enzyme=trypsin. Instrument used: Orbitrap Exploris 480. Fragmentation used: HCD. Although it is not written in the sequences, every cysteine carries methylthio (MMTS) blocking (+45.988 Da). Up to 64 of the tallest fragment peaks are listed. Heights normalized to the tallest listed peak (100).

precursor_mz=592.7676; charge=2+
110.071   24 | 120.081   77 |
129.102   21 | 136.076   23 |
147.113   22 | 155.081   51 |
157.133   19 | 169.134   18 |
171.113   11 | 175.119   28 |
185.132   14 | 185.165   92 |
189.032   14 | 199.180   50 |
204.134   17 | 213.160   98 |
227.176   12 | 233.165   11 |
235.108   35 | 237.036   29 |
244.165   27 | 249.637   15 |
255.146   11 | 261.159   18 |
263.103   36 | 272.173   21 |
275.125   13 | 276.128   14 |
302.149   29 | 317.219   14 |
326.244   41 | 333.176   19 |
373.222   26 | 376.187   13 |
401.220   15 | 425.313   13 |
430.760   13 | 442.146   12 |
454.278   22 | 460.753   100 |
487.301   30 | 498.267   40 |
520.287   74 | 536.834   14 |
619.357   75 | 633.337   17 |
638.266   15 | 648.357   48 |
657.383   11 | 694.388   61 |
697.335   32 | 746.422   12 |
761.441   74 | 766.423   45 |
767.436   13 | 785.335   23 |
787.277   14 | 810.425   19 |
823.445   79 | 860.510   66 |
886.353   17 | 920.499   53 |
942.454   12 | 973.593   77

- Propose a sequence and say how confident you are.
  DCPGFVFTPR [almost certain, 99%]

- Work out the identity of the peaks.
  y1	175.119
y2	272.173
y3	373.222
y4	520.287
y5	619.357
y6	766.423
y7	823.445
y8	920.499
y8^2+	460.753
y2-NH3	255.146
a2	237.036
int PGF	302.149
int PGFV	401.220
imm. F	120.081

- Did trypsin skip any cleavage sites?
  There are none.